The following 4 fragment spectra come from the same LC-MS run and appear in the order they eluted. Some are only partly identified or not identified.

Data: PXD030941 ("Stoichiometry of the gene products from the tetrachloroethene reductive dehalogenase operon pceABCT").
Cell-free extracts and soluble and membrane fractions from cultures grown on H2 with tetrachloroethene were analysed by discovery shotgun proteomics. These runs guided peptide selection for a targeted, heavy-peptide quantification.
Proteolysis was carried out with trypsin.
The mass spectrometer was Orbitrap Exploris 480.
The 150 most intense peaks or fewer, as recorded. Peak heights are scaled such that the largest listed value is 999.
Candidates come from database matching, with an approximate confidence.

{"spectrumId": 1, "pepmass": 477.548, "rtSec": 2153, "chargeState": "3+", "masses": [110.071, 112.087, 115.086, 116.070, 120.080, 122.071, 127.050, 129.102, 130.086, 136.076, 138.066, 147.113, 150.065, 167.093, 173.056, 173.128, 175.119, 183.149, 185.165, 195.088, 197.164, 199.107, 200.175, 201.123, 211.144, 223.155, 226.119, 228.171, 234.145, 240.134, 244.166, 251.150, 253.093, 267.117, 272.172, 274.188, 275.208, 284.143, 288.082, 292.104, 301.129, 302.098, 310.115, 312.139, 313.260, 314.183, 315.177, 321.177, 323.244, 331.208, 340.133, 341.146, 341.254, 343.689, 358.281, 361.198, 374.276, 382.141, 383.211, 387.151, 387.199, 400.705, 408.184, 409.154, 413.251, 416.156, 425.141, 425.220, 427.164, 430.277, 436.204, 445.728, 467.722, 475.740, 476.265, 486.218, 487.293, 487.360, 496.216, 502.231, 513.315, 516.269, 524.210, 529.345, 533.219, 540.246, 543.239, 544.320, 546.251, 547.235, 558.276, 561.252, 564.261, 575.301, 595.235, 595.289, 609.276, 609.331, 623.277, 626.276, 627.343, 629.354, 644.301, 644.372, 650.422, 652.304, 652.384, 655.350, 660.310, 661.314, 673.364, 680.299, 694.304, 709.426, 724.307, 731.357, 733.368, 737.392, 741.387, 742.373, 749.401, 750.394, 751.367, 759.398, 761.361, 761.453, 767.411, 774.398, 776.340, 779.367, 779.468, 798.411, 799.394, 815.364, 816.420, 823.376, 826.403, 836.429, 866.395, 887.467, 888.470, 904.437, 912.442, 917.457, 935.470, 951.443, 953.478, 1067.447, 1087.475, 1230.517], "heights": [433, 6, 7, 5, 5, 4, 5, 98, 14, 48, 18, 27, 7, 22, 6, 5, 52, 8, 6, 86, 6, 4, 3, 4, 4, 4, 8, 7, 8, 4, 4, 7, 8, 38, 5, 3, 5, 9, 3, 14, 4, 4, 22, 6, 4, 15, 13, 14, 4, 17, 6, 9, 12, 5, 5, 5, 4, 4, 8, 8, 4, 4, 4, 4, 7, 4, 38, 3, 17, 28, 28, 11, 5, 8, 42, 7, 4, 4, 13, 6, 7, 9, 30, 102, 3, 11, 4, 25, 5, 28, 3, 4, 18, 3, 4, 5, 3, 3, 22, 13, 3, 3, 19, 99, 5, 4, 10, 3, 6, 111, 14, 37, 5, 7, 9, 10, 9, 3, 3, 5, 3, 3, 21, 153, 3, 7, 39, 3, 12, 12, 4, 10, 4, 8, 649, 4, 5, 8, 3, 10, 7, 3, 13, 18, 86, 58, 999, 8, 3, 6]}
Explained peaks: 175.119 is y1 +R, 274.188 is y2 +V, 558.276 is y4 +HM(ox), 815.364 is y6 +PC(cam), 408.184 is y6 2+, 1067.447 is y8 +HD, 1230.517 is y9 +Y, 201.123 is b2 +VT, 751.367 is y6-CH4SO, 866.395 is y7-CH4SO, 173.128 is a2, 110.071 is imm. H, 112.087 is imm. R-NH3, 136.076 is imm. Y
Peptide call: VTYHDPC(cam)HM(ox)VR
Assignment confidence: 60%
Close rivals: other (40%)

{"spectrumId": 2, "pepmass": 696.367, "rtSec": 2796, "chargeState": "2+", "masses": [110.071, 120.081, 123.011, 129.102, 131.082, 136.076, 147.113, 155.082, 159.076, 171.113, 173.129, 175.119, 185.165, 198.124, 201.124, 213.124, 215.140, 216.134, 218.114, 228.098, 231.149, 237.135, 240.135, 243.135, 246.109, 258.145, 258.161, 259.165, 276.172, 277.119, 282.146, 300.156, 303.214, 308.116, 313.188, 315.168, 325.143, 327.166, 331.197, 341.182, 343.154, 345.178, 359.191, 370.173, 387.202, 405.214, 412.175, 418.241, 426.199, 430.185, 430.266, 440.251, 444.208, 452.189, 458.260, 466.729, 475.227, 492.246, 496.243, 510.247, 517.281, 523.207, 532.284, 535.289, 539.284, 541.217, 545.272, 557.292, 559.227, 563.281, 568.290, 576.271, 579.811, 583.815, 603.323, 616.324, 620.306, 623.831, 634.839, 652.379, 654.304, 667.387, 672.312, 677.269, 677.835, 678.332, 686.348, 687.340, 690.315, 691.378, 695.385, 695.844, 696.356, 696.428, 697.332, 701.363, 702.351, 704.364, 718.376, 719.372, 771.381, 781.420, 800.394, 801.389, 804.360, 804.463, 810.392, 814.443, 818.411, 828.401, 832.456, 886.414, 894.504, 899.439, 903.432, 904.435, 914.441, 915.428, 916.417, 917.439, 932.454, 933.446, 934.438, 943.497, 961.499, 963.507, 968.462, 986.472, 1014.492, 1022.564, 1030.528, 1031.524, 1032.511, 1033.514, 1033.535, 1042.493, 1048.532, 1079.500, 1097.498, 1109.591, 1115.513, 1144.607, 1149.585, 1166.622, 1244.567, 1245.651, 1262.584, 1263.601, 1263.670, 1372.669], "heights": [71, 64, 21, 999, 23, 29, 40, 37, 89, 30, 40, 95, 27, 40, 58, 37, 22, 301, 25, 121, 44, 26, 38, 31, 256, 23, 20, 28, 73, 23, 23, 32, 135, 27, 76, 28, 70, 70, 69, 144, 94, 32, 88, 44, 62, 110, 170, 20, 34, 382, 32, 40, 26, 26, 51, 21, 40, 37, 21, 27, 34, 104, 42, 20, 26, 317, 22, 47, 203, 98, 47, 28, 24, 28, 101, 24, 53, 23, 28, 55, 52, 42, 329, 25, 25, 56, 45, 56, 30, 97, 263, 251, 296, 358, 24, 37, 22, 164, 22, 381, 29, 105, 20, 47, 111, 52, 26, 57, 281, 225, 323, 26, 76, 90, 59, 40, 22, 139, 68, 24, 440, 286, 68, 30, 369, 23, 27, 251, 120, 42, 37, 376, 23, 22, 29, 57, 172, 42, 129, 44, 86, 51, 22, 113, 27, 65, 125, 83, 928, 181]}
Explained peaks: 147.113 is y1 +K, 303.214 is y2 +R, 652.379 is y5 +SVY, 781.420 is y6 +E, 894.504 is y7 +L, 1022.564 is y8 +Q, 1109.591 is y9 +S, 1166.622 is y10 +G, 583.815 is y10 2+, 1263.670 is y11 +P, 370.173 is b5, 129.102 is y1-H2O, 1149.585 is y10-NH3, 1245.651 is y11-H2O, 623.831 is y11-NH3 2+, 198.124 is a3, 136.076 is imm. Y
Peptide call: GAPGSQLESVYRK
Assignment confidence: 90%

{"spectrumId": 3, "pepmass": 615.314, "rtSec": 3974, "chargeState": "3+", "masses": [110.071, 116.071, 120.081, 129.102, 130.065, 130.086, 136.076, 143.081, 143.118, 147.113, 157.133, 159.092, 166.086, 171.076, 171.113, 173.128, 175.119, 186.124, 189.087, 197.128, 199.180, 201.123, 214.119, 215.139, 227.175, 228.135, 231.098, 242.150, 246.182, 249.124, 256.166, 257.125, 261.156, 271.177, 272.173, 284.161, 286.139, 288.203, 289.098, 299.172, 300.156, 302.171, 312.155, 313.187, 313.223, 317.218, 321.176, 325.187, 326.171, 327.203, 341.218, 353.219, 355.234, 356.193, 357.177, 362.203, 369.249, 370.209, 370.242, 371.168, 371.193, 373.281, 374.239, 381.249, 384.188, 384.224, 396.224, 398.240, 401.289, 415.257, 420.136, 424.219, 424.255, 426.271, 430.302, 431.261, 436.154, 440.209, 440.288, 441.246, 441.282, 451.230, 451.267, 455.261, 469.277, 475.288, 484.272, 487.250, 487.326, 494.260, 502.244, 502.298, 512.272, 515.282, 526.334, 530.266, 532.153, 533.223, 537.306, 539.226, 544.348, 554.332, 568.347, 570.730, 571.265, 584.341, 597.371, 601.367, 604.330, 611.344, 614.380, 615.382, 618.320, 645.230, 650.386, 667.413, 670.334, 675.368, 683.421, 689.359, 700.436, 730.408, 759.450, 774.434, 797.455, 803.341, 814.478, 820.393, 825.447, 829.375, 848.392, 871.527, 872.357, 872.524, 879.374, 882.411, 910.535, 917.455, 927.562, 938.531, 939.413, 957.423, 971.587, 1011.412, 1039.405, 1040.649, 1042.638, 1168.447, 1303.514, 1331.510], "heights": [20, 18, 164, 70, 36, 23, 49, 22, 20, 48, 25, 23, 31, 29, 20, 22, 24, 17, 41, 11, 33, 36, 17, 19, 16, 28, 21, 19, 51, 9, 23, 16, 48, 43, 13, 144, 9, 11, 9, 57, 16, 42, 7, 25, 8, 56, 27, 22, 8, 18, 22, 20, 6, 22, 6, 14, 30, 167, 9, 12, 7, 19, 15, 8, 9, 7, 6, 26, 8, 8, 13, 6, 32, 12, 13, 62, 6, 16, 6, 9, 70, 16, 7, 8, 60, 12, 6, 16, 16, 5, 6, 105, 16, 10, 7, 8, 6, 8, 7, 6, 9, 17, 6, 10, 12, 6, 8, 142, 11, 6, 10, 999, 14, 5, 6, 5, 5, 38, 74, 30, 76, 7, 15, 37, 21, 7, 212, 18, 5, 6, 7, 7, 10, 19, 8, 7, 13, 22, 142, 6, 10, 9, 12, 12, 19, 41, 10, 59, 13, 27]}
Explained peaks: 147.113 is y1 +K, 362.203 is y3 +SQ, 475.288 is y4 +L, 604.330 is y5 +E, 675.368 is y6 +A, 774.434 is y7 +V, 313.187 is b3 +QAI, 426.271 is b4 +I, 957.423 is b9, 129.102 is y1-H2O, 130.086 is y1-NH3, 939.413 is b9-H2O
Peptide call: QAIIDGDEDIVAELSQK
Assignment confidence: 90%
Probably co-isolated: STLLNVVAGLNK/2 at m/z 614.87, with 189.087 is b2, 261.156 is y2, 302.171 is b3, 374.239 is y3, 415.257 is b4, 431.261 is y4, 502.298 is y5, 601.367 is y6, 700.436 is y7, 814.478 is y8, 927.562 is y9, 1040.649 is y10

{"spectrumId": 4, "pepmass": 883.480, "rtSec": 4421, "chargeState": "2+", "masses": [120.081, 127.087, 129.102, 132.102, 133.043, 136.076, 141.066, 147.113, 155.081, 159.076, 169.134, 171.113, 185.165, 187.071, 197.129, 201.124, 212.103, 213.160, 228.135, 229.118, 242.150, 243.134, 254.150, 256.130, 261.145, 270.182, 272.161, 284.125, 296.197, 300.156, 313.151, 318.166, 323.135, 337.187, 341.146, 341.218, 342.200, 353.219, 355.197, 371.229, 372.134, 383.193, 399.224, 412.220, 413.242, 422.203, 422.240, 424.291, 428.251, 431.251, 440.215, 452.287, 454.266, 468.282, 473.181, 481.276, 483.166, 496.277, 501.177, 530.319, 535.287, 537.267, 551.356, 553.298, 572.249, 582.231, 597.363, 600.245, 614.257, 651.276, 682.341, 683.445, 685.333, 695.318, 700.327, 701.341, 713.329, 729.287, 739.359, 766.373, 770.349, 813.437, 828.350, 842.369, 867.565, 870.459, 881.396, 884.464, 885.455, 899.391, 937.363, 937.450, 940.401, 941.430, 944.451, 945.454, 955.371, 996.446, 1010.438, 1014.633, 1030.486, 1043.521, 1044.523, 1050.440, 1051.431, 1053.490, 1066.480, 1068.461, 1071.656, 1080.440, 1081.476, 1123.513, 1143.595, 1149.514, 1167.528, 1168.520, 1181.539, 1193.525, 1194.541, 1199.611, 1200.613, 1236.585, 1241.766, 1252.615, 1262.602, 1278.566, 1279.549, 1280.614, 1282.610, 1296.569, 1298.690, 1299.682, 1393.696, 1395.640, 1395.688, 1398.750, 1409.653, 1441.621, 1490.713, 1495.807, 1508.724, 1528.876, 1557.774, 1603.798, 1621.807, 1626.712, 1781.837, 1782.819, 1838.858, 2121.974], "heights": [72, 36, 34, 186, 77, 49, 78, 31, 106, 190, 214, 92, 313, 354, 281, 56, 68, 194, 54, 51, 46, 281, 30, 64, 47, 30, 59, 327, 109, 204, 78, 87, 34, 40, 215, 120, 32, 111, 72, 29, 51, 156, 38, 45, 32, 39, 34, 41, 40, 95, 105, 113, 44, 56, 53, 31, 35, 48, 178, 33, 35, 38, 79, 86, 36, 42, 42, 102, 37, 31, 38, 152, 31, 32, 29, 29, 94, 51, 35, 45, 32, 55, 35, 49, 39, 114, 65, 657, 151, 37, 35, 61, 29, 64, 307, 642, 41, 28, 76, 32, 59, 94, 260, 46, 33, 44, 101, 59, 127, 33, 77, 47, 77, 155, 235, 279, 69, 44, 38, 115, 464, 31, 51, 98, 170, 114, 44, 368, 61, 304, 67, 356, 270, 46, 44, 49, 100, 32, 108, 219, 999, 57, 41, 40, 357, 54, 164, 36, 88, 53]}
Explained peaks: 147.113 is y1 +K, 422.240 is y3 +QF, 537.267 is y4 +D, 700.327 is y5 +Y, 944.451 is y7 +PF, 1043.521 is y8 +V, 1199.611 is y10 +GV, 1298.690 is y11 +V, 159.076 is b2 +TG, 272.161 is b3 +I, 468.282 is b5 +PV, 129.102 is y1-H2O, 141.066 is b2-H2O, 254.150 is b3-H2O, 120.081 is imm. F, 136.076 is imm. Y
Peptide call: TGIPVVGVVPFYDQFK
Assignment confidence: 90%